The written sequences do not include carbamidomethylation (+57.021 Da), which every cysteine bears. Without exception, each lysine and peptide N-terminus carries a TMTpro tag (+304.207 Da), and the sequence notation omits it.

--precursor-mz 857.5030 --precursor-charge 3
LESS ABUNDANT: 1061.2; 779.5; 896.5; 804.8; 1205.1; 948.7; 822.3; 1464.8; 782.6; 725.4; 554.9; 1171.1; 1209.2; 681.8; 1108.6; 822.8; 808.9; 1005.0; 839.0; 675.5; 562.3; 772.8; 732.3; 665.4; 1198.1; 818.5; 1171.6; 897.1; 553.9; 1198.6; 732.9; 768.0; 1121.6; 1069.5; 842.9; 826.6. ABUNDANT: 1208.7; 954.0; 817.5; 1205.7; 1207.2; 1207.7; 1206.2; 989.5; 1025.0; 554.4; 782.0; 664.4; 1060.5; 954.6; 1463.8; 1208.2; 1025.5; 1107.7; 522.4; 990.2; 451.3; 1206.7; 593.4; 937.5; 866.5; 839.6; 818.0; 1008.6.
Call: QELKPGTSLAASDAAAK
Chance of being right: 99%
Other contenders: none
Modifications: only the fixed ones
Theoretical neutral mass: 2569.4897 Da
Mass error: -1.0 ppm
Bond coverage: 14 of 16
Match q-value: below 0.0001
Order taken from the database: P5-T7
Marked peaks: 1208.7 y10, 954.0 b13++, 817.5 b10++, 989.5 b14++, 1025.0 b15++, 554.4 b4++, 782.0 b9++, 664.4 y4, 1060.5 b16++, 1463.8 y13, 1107.7 b4, 522.4 y2, 451.3 y1, 593.4 y3, 937.5 y7, 866.5 y6, 1008.6 y8, 779.5 y5, 896.5 b12++, 948.7 y14++, 1464.8 y13 13C, 725.4 b8++, 681.8 b7++, 1108.6 b4 13C, 1005.0 y15++, 675.5 b3, 562.3 b2, 732.3 y13++, 665.4 y4 13C, 1121.6 y9, 1069.5 y16++

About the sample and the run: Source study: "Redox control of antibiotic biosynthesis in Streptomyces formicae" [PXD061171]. Taxon: Streptomyces formicae. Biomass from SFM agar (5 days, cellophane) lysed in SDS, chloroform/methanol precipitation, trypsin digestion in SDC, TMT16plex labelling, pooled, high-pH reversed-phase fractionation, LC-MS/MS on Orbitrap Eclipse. Recorded for this sample: material: whole-cell biomass; medium: SFM agar; time: 5 days growth. enzyme=trypsin. The instrument in this experiment was Orbitrap Eclipse; ions were fragmented by CID. MS2 resolution: low (0.5 m/z tolerance).